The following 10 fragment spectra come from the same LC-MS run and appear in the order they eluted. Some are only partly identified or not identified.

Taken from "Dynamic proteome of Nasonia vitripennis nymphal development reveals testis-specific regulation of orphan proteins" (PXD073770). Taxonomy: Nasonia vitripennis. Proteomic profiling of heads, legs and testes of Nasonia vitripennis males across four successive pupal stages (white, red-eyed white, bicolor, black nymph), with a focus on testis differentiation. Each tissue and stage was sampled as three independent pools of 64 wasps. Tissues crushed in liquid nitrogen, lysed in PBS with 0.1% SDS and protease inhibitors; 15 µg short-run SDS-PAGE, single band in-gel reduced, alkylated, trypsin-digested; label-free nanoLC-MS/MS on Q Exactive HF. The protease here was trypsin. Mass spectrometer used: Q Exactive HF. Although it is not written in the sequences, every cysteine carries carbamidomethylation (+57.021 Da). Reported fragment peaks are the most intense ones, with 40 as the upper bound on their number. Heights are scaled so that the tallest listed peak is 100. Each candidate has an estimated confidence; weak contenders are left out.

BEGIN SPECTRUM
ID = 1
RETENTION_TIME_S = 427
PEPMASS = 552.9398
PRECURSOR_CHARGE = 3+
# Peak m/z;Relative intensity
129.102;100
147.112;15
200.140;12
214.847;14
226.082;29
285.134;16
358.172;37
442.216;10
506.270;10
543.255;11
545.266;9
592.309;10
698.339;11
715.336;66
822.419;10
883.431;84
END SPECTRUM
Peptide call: ENQTTAKPAPNDQNK as its M+1 isotope
Posterior probability: 0.90
Mods: none | Molecular formula: C67H110N22O27 | Protein's organism: Nasonia vitripennis
Fragment assignments: 129.102 is y1-H2O, 883.431 is y8, 715.336 is y6, 358.172 is y6 2+, 226.082 is b2-H2O, 147.112 is y1, 200.140 is int(AK), 698.339 is b13 2+, 506.270 is y9 2+, 592.309 is y11 2+, 442.216 is y8 2+

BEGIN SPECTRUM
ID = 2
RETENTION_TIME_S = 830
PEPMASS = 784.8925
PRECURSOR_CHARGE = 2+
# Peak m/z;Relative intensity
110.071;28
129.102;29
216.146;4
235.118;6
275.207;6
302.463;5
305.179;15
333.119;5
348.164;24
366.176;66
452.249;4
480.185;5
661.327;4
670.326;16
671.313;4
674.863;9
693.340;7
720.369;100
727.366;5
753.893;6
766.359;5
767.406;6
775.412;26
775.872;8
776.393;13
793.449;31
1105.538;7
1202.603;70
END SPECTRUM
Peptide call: DIHPANVDNSTEKK as its M+1 isotope
Posterior probability: 0.90
Mods: none | Molecular formula: C65H106N20O25
Fragment assignments: 1202.603 is y11, 366.176 is b3, 129.102 is y1-H2O, 110.071 is immonium H, 348.164 is b3-H2O, 670.326 is y12 2+, 775.872 is precursor-NH3 2+, 1105.538 is y10, 235.118 is int(HP), 275.207 is y2, 661.327 is y12-H2O 2+

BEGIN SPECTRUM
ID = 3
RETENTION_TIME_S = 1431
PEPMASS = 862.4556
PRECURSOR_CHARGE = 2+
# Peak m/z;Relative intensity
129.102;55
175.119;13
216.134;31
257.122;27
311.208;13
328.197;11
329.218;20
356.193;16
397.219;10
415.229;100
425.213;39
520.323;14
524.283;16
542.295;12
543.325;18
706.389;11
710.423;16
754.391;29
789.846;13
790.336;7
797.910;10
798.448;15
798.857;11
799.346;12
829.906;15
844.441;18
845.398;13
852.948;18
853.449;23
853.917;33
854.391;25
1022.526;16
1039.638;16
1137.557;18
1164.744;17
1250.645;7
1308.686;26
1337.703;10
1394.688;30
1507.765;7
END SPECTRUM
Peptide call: SKIGSLDNTTYKPGGGK as its M+1 isotope
Posterior probability: 0.99
Mods: none | Molecular formula: C74H123N21O26
Fragment assignments: 415.229 is y5, 129.102 is y1-H2O, 216.134 is b2, 1394.688 is y14, 754.391 is y15 2+, 1308.686 is b12, 853.449 is precursor-NH3 2+, 329.218 is b3, 543.325 is y6, 1137.557 is y11, 852.948 is precursor-H2O 2+, 1022.526 is y10, 311.208 is b3-H2O, 706.389 is y7, 1507.765 is y15, 1250.645 is y12

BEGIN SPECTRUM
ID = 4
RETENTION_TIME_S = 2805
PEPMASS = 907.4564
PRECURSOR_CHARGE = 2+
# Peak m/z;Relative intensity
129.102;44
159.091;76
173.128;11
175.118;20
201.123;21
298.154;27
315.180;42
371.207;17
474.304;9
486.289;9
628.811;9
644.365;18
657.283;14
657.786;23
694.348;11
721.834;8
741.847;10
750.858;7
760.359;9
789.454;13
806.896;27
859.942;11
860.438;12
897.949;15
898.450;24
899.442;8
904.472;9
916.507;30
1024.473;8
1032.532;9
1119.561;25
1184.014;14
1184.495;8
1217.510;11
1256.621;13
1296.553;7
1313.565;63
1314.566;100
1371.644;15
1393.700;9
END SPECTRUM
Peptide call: TVIQDHSQDSVESVLR as its M+1 isotope
Posterior probability: 0.99
Mods: none | Molecular formula: C75H125N23O29 | Protein's organism: Nasonia vitripennis
Fragment assignments: 806.896 is y14 2+, 1119.561 is y10, 898.450 is precursor-NH3 2+, 201.123 is b2, 175.118 is y1, 1371.644 is y12, 897.949 is precursor-H2O 2+, 1256.621 is y11, 789.454 is y7, 173.128 is a2, 694.348 is b6, 741.847 is y13-NH3 2+, 628.811 is y11 2+, 904.472 is y8, 1032.532 is y9, 474.304 is y4, 1024.473 is b9

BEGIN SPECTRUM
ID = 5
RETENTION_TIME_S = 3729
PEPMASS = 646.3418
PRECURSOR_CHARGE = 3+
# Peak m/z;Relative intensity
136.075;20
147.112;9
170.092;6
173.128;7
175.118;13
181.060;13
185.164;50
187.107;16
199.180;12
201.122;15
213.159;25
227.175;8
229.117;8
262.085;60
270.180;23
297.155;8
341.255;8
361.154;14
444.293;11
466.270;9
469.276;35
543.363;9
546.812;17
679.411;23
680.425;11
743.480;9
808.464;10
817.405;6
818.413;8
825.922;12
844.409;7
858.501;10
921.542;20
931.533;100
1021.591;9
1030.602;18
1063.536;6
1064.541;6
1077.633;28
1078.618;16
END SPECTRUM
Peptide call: KELYIVNETYEIYEK as its M+3 isotope
Posterior probability: 0.35
Alternative assignments: TASFVARNGPEFESRIR (0.20)
Fragment assignments, taking the likeliest candidate: 136.075 is immonium Y, 147.112 is y1, 844.409 is y6

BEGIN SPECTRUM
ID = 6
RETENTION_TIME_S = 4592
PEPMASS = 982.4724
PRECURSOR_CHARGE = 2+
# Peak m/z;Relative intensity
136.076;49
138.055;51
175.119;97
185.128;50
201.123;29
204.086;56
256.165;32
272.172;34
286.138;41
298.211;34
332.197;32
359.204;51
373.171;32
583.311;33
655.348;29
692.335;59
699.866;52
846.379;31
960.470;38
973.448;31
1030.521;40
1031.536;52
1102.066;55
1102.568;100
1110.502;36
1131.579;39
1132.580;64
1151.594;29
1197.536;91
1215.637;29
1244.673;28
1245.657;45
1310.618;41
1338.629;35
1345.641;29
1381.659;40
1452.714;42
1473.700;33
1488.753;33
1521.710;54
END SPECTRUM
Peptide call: STTTVQWENSFVSVYSK as its M+1 isotope
Posterior probability: 0.80
Fragment assignments: 136.076 is immonium Y, 1030.521 is y9, 583.311 is y5, 1473.700 is y12, 373.171 is b4-H2O, 973.448 is precursor-NH3 2+, 1345.641 is y11

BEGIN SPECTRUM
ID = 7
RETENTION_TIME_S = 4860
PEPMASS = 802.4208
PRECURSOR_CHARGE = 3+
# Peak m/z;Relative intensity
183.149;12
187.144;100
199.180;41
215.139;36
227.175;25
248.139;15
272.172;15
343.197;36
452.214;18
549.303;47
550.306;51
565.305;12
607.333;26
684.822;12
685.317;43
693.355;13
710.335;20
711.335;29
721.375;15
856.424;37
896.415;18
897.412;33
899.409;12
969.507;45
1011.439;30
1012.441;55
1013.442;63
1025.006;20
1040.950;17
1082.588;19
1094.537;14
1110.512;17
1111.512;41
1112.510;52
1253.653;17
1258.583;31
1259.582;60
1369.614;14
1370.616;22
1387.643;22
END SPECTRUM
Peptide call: LIEPSVDLNETVEMLNPTHPR as its M+1 isotope
Posterior probability: 0.85
Mods: none | Molecular formula: C104H170N28O35S
Fragment assignments: 199.180 is a2, 607.333 is y5, 227.175 is b2, 1025.006 is y18 2+, 272.172 is y2, 721.375 is y6, 1094.537 is y9

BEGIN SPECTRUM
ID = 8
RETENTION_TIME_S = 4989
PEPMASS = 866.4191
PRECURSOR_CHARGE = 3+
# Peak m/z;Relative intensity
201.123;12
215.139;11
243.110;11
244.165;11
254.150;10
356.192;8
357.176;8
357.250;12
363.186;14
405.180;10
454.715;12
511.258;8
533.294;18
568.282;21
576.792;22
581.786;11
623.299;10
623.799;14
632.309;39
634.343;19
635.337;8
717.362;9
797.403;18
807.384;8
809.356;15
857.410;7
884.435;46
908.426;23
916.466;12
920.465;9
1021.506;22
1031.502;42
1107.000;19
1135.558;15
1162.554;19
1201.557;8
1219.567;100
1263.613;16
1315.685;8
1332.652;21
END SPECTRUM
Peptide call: TPGTWEHVINQIGMFSYTGLSEK as its M+2 isotope
Posterior probability: 0.99
Mods: none | Molecular formula: C117H175N29O36S | Protein's organism: Nasonia vitripennis
Fragment assignments: 1219.567 is y11, 884.435 is y8, 1031.502 is y9, 632.309 is b11 2+, 908.426 is b8, 1021.506 is b9, 568.282 is b10 2+, 1332.652 is y12, 634.343 is y6, 1162.554 is y10, 797.403 is y7, 533.294 is y5, 1263.613 is b11, 1135.558 is b10, 809.356 is b7, 623.799 is b11-NH3 2+, 363.186 is y3, 454.715 is b8 2+, 201.123 is int(LS), 243.110 is int(NQ), 405.180 is b7 2+, 623.299 is b11-H2O 2+, 717.362 is b13 2+, 357.176 is b4, 356.192 is int(INQ), 511.258 is b9 2+, 1201.557 is y11-H2O

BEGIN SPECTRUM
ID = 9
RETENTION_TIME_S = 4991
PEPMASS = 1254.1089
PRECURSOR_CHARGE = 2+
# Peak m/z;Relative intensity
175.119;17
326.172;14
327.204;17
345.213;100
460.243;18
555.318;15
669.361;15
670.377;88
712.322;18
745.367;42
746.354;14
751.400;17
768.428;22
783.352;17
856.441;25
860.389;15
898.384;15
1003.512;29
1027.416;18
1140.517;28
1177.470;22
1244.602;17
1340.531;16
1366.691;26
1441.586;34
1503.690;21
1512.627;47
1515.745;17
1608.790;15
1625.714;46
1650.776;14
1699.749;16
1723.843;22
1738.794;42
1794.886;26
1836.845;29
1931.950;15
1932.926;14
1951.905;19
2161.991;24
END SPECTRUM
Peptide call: WTGVMHADEISYIFGEPLDPTK as its M+1 isotope
Posterior probability: 0.99
Mods: none | Molecular formula: C115H168N26O35S | Protein's organism: Nasonia vitripennis
Fragment assignments: 345.213 is y3, 670.377 is y6, 1003.512 is y9, 1836.845 is b16, 1140.517 is b10, 1794.886 is y16, 1366.691 is y12, 856.441 is y8, 2161.991 is b19, 1723.843 is y15, 1503.690 is b13, 712.322 is b6, 460.243 is y4, 1027.416 is b9, 327.204 is y3-H2O, 783.352 is b7, 1244.602 is precursor-H2O 2+, 1931.950 is y17, 898.384 is b8, 1608.790 is y14, 555.318 is y5-H2O, 1650.776 is b14, 326.172 is int(PLD)

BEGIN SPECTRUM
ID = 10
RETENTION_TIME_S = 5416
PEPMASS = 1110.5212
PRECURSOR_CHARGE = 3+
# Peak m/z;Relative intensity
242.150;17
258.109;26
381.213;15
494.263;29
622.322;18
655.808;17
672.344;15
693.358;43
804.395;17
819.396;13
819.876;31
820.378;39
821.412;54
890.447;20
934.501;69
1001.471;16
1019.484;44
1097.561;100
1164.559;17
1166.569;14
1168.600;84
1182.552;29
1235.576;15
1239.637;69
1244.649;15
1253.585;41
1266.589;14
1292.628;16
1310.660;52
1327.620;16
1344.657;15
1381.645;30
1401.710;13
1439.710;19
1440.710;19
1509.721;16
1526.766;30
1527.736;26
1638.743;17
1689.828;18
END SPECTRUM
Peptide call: SPLTICFAEYAGAQEYSEAAAYIQAQFEAK as its M+2 isotope
Posterior probability: 0.90
Alternative assignments: PSLTICFAEYAGAQEYSEAAAYIQAQFEAK as its M+2 isotope (0.05)
Mods: only the fixed ones | Molecular formula: C150H219N35O49S
Fragment assignments, taking the likeliest candidate: 1097.561 is y9, 1168.600 is y10, 934.501 is y8, 1239.637 is y11, 821.412 is y7, 1310.660 is y12, 1019.484 is b9, 693.358 is y6, 1253.585 is b11, 1526.766 is y14, 1381.645 is b13, 1182.552 is b10, 494.263 is y4, 258.109 is int(QE), 890.447 is b8, 1440.710 is y13 iso1, 1439.710 is y13, 1689.828 is y15, 622.322 is y5, 242.150 is int(IQ), 804.395 is y7-NH3, 1638.743 is b15, 1164.559 is b10-H2O, 1509.721 is b14, 1001.471 is b9-H2O, 1235.576 is b11-H2O, 672.344 is b6, 381.213 is b4-H2O, 819.396 is b7